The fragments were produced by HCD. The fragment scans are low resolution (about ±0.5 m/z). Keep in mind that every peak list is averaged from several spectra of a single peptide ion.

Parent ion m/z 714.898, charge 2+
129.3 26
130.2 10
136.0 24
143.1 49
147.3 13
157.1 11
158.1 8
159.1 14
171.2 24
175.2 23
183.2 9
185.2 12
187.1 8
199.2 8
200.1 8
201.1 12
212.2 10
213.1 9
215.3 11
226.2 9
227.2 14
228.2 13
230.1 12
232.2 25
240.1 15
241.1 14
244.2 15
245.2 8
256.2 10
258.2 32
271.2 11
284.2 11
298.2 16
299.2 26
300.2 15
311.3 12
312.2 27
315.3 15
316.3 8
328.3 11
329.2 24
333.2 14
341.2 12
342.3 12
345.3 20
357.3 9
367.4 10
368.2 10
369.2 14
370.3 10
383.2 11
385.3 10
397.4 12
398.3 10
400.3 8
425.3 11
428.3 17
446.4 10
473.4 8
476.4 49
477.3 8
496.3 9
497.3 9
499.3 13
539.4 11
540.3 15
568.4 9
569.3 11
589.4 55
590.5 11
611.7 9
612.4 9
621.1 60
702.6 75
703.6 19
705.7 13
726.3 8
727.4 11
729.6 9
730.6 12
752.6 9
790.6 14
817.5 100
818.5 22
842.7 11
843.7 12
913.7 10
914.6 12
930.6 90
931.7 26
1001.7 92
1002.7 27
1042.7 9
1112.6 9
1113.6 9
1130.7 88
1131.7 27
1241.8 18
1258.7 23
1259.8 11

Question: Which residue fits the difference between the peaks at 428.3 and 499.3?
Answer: Here the gap is 71.0, a match for alanine (A) with its residue mass of 71.0.

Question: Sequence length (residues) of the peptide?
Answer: 13 residues.

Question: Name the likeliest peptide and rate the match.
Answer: AVQEALDILMLGR
Reliability: secure, 99%
Competing matches: n/a

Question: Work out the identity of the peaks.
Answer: y1 at 175.2; y2 at 232.2; y3 at 345.3; y4 at 476.4; y5 at 589.4; y6 at 702.6; y7 at 817.5; y8 at 930.6; y9 at 1001.7; y10 at 1130.7; y11 at 1258.7; b2 at 171.2; b3 at 299.2; b4 at 428.3; b5 at 499.3; b6 at 612.4; b7 at 727.4; y1-18 at 157.1; y3-17 at 328.3; y10-18 at 1112.6; y11-18(2+) at 621.1; a2 at 143.1; a3 at 271.2; a4 at 400.3; y4 iso1 at 477.3; y5 iso1 at 590.5; y6 iso1 at 703.6; y7 iso1 at 818.5; y8 iso1 at 931.7; y9 iso1 at 1002.7; y10 iso1 at 1131.7; y11 iso1 at 1259.8

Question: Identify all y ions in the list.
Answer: y1, y2, y3, y4, y5, y6, y7, y8, y9, y10 and y11.